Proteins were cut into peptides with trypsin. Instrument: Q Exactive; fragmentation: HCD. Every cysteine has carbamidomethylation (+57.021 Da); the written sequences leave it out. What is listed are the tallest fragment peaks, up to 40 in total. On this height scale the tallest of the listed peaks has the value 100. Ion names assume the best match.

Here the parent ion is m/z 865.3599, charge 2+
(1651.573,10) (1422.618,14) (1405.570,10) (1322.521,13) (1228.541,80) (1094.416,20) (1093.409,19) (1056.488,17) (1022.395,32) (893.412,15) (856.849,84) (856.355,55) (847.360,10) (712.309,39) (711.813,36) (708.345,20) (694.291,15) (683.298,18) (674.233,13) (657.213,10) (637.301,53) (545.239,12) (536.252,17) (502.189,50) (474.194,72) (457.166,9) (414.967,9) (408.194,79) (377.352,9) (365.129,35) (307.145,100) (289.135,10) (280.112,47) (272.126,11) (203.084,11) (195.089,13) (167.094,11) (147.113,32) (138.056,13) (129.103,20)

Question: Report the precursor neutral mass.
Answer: 1728.705 Da; that is (m/z − 1.00728) times 2.

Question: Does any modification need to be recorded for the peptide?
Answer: The answer is no.

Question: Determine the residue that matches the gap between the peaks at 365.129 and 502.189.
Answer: With a residue mass of 137.059, histidine (H) matches the gap of 137.060.

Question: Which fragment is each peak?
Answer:
147.113  y1 +K
307.145  y2 +C
408.194  y3 +T
536.252  y4 +Q
637.301  y5 +T
708.345  y6 +A
893.412  y8 +NA
1056.488  y9 +Y
1228.541  y11 +GD
683.298  y12 2+ +H
1422.618  y13 +G
711.813  y13 2+
365.129  b3 +CFG
502.189  b4 +H
674.233  b6 +GD
1022.395  b9 +YNA
1093.409  b10 +A
1322.521  b12 +TQ
129.103  y1-H2O
289.135  y2-H2O
1405.570  b13-H2O
280.112  a2
474.194  a4
856.355  precursor-H2O 2+
856.849  precursor-NH3 2+
167.094  GH-CO internal
195.089  GH internal
712.309  y13 2+ 13C
1094.416  b10 13C

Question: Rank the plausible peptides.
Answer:
1. CFGHGDYNAATQTCK	99%

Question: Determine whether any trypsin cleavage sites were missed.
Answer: No missed cleavages.